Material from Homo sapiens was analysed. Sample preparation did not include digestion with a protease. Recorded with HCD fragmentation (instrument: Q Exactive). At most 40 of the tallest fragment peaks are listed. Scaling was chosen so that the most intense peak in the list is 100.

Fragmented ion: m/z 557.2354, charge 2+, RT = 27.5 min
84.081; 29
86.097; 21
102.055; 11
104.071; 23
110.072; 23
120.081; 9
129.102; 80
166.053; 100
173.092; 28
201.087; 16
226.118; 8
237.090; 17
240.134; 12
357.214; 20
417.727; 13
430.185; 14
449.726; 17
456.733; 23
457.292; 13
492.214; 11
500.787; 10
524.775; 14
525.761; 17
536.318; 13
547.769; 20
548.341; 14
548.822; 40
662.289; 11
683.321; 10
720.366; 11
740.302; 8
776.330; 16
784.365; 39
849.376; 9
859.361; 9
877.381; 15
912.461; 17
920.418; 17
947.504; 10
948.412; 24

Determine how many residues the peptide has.
A total of 9 residues.

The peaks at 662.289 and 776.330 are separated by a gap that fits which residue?
The gap is 114.041, which matches asparagine (N), residue mass 114.043.

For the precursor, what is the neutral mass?
1112.456 Da, found by subtracting 1.00728 from the m/z and multiplying the difference by 2.

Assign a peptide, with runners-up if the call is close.
REDNFNTAM(ox) (prob. 99%)

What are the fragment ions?
166.05 (y1); 237.09 (y2); 662.29 (b5); 776.33 (b6); 877.38 (b7); 948.41 (b8); 173.09 (y2-CH4SO); 859.36 (b7-H2O); 430.19 (b7-H2O 2+); 920.42 (a8); 102.06 (imm E); 120.08 (imm F)

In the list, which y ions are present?
y1 and y2.

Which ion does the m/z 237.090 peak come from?
m/z 237.090 corresponds to y2, i.e. the last 2 residues (AM), charge 1+.

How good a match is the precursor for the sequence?
The deviation from the calculated m/z of 557.2351 is +0.5 ppm.

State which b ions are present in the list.
b5, b6, b7 and b8.